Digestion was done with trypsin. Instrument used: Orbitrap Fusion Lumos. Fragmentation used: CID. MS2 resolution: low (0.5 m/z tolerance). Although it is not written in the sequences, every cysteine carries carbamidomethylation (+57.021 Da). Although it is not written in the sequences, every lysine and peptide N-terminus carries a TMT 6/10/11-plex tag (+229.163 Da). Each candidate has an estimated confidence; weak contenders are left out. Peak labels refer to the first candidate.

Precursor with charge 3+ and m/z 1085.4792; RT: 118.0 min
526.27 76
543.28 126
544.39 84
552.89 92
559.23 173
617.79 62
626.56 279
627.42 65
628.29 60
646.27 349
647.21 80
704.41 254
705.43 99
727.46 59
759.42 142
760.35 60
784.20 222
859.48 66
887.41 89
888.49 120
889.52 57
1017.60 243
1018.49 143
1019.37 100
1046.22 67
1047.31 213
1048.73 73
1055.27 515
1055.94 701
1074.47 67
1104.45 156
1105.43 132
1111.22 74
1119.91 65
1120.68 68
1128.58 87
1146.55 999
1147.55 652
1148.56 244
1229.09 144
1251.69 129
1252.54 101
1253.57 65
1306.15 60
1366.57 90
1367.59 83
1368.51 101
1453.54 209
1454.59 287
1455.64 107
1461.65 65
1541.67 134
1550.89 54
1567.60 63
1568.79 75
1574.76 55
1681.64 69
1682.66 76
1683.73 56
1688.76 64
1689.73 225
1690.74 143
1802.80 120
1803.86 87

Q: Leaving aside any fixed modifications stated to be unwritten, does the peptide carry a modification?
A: No, there is none to report.

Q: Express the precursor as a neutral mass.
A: Using (m/z − 1.00728) × 3, the mass is 3253.416 Da.

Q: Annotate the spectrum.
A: 526.27 b4-H2O, 552.89 y9²⁺, 559.23 y4, 626.56 y10²⁺, 646.27 y5, 647.21 y5+i, 704.41 b5, 705.43 b5+i, 727.46 y12²⁺, 759.42 y6, 760.35 y6+i, 887.41 y7, 888.49 b7, 889.52 b7+i, 1017.60 b8, 1018.49 b8+i, 1047.31 y8, 1055.27 y18²⁺, 1104.45 y9, 1105.43 y9+i, 1128.58 b9-H2O, 1146.55 b9, 1147.55 b9+i, 1251.69 y10, 1252.54 y10+i, 1366.57 y11, 1367.59 y11+i, 1453.54 y12, 1681.64 y14, 1682.66 y14+i, 1688.76 b14

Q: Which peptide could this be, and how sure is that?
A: GVGTCPSEEPGCLDISDFGCQLSSCHR
ID confidence: 99%
Not ruled out: none found